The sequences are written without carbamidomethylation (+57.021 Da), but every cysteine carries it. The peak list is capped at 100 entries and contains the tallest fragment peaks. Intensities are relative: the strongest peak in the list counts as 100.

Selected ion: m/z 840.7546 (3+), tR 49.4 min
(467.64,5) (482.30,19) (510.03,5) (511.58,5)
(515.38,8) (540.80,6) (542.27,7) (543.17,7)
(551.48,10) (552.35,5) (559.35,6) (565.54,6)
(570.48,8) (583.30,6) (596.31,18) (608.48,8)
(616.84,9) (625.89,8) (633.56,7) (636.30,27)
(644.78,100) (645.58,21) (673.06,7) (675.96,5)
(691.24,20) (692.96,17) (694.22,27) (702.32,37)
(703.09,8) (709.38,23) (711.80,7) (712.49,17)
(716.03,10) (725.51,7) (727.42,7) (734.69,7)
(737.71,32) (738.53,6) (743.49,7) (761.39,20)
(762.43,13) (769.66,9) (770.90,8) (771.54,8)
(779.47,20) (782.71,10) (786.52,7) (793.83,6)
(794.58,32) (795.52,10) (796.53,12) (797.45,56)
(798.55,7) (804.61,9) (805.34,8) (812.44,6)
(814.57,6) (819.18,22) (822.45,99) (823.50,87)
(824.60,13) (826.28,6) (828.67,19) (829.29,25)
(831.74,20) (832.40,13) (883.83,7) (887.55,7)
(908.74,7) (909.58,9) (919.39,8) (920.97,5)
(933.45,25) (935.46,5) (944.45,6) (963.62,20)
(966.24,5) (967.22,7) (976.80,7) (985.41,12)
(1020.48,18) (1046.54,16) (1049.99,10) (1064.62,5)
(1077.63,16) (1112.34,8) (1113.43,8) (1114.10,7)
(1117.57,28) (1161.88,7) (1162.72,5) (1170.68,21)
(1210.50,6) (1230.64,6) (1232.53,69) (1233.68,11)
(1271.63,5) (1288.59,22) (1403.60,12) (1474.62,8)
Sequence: K(+6)IDAAQNWLADPNGGPEGEEQIR(+6)
Assignment confidence: secure
PTMs: a heavy SILAC label on K1 and a heavy SILAC label on R23 | Calculated monoisotopic mass: 2519.2443 Da | Error: -0.9 ppm | Intensity explained: 37% | Backbone bonds with an ion: 15 of 22 | Protein: Vinculin (Vcl, Q64727) | Organism: Mus musculus | Precursor neutral mass: 2519.242 Da
Annotated peaks:
482.30,y8++
559.35,b10++
596.31,y11++
616.84,b11++
644.78,y12++
702.32,y13++
737.71,y14++
779.47,b15++
794.58,y15++
887.55,y16++
920.97,b18++
933.45,b8
944.45,y17++
985.41,b19++
1020.48,y9
1046.54,b9
1049.99,b20++
1077.63,y10
1114.10,b21++
1117.57,b10
1170.68,b22++
1232.53,b11
1233.68,b11 iso1
1288.59,y12
1403.60,y13
1474.62,y14

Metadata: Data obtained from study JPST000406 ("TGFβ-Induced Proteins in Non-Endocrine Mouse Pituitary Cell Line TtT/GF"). The sample under study is from Mus musculus. Experimental condition: strain: TtT/GF; material: cultured cells; silac mix: vehicle (light) and SB431542 TGFβ receptor I inhibitor (heavy); fraction: fraction 2. Proteins were proteolysed with trypsin. The spectra were recorded on LTQ Orbitrap. Expect fragment mass errors of up to 0.5 m/z.